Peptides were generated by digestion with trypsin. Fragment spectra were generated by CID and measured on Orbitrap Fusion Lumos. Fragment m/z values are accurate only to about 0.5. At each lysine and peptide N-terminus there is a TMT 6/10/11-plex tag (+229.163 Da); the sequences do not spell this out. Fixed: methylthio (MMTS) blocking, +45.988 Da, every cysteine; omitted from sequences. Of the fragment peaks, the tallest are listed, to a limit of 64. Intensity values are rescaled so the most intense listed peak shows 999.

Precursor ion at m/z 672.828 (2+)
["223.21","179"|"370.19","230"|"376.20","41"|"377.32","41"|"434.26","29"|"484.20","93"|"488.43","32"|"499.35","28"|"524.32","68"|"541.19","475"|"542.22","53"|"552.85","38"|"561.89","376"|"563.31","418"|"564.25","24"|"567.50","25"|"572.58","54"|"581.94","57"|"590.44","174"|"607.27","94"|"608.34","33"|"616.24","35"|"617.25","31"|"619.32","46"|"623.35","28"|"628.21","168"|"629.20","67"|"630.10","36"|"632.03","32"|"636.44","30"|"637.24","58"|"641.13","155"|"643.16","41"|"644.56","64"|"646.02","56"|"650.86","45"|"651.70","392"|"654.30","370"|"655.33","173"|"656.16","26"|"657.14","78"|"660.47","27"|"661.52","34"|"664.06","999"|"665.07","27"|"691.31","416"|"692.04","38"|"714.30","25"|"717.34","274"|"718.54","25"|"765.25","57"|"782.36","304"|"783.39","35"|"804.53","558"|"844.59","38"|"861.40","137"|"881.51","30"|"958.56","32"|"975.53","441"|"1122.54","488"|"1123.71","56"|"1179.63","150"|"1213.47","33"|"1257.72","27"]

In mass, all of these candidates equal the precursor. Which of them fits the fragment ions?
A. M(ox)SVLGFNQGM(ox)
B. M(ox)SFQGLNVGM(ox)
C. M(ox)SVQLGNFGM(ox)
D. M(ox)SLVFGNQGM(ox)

The answer is C, M(ox)SVQLGNFGM(ox). Matched fragment ions of the b and y series: 7 for A, 5 for B, 15 for C and 5 for D.

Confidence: near certain, 99%
Fragment assignments:
y2: 223.21
y3: 370.19
y4: 484.20
y5: 541.19
y6: 654.30
y7: 782.36
y8: 881.51
b3: 563.31
b4: 691.31
b5: 804.53
b6: 861.40
b7: 975.53
b8: 1122.54
b9: 1179.63
y6-NH3: 637.24
y7-NH3: 765.25
b6-NH3: 844.59
b7-NH3: 958.56
precursor-H2O²⁺: 664.06
y5 isotope: 542.22
b3 isotope: 564.25
y6 isotope: 655.33
y7 isotope: 783.39
b8 isotope: 1123.71